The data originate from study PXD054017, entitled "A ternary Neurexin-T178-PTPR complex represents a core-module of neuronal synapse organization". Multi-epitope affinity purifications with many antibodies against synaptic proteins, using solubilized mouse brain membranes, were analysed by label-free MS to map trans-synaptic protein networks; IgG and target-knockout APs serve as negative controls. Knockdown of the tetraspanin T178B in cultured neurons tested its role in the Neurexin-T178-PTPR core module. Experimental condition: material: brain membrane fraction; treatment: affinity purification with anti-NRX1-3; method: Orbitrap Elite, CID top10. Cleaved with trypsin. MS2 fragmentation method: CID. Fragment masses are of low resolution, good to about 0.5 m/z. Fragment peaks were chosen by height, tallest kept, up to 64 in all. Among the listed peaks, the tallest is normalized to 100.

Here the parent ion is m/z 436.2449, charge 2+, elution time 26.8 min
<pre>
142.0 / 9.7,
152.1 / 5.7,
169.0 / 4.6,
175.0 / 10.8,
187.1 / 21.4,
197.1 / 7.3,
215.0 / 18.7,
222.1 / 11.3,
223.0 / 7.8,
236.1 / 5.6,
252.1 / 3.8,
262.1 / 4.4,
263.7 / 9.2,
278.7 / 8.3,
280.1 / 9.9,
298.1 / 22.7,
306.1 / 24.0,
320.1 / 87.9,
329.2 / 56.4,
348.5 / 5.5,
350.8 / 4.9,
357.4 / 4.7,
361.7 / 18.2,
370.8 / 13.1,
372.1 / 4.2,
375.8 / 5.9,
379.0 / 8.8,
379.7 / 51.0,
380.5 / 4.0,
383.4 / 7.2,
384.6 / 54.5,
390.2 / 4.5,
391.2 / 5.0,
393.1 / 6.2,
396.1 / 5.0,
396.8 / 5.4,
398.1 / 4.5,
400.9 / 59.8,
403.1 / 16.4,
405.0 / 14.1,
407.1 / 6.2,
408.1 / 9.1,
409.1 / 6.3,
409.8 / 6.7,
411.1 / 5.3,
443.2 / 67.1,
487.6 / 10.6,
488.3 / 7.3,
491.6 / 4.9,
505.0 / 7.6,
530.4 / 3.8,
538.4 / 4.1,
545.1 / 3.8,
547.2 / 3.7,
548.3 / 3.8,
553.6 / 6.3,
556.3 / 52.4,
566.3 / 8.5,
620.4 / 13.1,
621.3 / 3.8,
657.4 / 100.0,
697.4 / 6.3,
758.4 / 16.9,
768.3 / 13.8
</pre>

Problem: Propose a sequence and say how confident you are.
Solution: LTTLHMR, almost certain, 99%

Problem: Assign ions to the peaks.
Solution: {"175.0": "y1+", "306.1": "y2+", "443.2": "y3+", "556.3": "y4+", "278.7": "y4++", "657.4": "y5+", "329.2": "y5++", "758.4": "y6+", "379.7": "y6++", "215.0": "b2+", "566.3": "b5+", "697.4": "b6+", "370.8": "y6-H2O++", "197.1": "b2-H2O+", "298.1": "b3-H2O+", "548.3": "b5-H2O+", "187.1": "a2+"}

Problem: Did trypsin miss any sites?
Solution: Zero missed sites.

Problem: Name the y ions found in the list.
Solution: y1, y2, y3, y4, y5 and y6.

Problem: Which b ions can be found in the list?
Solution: b2, b5 and b6.

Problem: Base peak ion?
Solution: The annotation at m/z 657.4 is y5+, which stands for the last 5 residues (TLHMR), charge 1+.